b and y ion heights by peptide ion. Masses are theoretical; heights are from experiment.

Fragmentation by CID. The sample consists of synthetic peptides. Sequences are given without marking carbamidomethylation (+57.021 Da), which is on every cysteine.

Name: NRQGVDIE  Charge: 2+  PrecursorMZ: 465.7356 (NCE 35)
148.060 Th, 28 = y1 / 261.145 Th, 22 = y2 / 271.151 Th, 11 = b2 / 335.667 Th, 8 = b6^2 / 376.171 Th, 26 = y3
392.209 Th, 75 = b7^2 / 399.210 Th, 7 = b3 / 408.714 Th, 3 = y7^2 / 456.231 Th, 100 = b4 / 475.240 Th, 2 = y4
532.261 Th, 5 = y5 / 555.300 Th, 51 = b5 / 660.320 Th, 12 = y6 / 670.327 Th, 36 = b6 / 783.411 Th, 72 = b7

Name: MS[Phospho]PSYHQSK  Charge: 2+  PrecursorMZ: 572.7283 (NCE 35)
234.145 Th, 7 = y2 / 250.135 Th, 3 = y4^2 / 299.046 Th, 48 = b2 / 331.666 Th, 2 = y5^2 / 362.203 Th, 14 = y3
375.182 Th, 1 = y6^2 / 396.099 Th, 2 = b3 / 423.709 Th, 99 = y7^2 / 456.160 Th, 5 = b7^2 / 483.131 Th, 24 = b4
499.262 Th, 58 = y4 / 507.208 Th, 33 = y8^2 / 646.194 Th, 7 = b5 / 662.326 Th, 10 = y5 / 749.358 Th, 14 = y6
783.253 Th, 12 = b6 / 846.410 Th, 100 = y7 / 911.312 Th, 5 = b7 / 998.344 Th, 9 = b8 / 1013.409 Th, 3 = y8

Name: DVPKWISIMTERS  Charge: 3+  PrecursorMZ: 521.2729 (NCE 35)
215.103 Th, 15 = b2 / 262.151 Th, 4 = y2 / 312.155 Th, 12 = b3 / 368.687 Th, 8 = y6^2 / 391.194 Th, 12 = y3
412.203 Th, 12 = y7^2 / 440.250 Th, 15 = b4 / 468.745 Th, 58 = y8^2 / 470.269 Th, 12 = b8^2 / 535.789 Th, 12 = b9^2
586.313 Th, 12 = b10^2 / 623.282 Th, 23 = y5 / 650.834 Th, 8 = b11^2 / 674.358 Th, 100 = y11^2 / 728.884 Th, 19 = b12^2
823.398 Th, 8 = y7 / 826.446 Th, 12 = b7 / 939.530 Th, 12 = b8

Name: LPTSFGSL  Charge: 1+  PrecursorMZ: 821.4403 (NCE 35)
312.192 Th, 6 = b3 / 399.224 Th, 7 = b4 / 423.224 Th, 6 = y4 / 510.256 Th, 25 = y5 / 546.292 Th, 26 = b5
603.314 Th, 24 = b6 / 611.304 Th, 41 = y6 / 690.346 Th, 50 = b7 / 708.356 Th, 100 = y7

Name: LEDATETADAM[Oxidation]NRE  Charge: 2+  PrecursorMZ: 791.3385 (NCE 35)
243.134 Th, 3 = b2 / 304.162 Th, 4 = y2 / 358.161 Th, 10 = b3 / 418.204 Th, 18 = y3 / 429.198 Th, 8 = b4
526.719 Th, 1 = y9^2 / 530.246 Th, 11 = b5 / 565.240 Th, 27 = y4 / 577.243 Th, 3 = y10^2 / 636.277 Th, 42 = y5
659.288 Th, 20 = b6 / 670.275 Th, 6 = y12^2 / 717.812 Th, 24 = b13^2 / 734.796 Th, 5 = y13^2 / 751.304 Th, 79 = y6
760.336 Th, 19 = b7 / 822.341 Th, 59 = y7 / 831.373 Th, 17 = b8 / 923.389 Th, 100 = y8 / 946.400 Th, 20 = b9
1017.437 Th, 10 = b10 / 1052.431 Th, 53 = y9 / 1153.479 Th, 35 = y10 / 1164.473 Th, 8 = b11 / 1224.516 Th, 10 = y11
1278.515 Th, 3 = b12 / 1339.543 Th, 15 = y12

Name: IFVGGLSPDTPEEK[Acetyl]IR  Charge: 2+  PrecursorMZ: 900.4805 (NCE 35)
458.309 Th, 2 = y3 / 474.271 Th, 5 = b5 / 515.264 Th, 2 = y8^2 / 563.791 Th, 3 = y9^2 / 587.351 Th, 12 = y4
674.387 Th, 10 = b7 / 720.870 Th, 7 = y13^2 / 770.404 Th, 16 = y14^2 / 813.446 Th, 25 = y6 / 843.938 Th, 2 = y15^2
886.467 Th, 4 = b9 / 914.494 Th, 11 = y7 / 987.515 Th, 9 = b10 / 1029.521 Th, 3 = y8 / 1126.574 Th, 100 = y9
1213.606 Th, 56 = y10 / 1326.690 Th, 5 = y11 / 1342.652 Th, 2 = b13 / 1383.711 Th, 5 = y12 / 1440.733 Th, 7 = y13
1512.758 Th, 1 = b14 / 1539.801 Th, 1 = y14 / 1625.842 Th, 3 = b15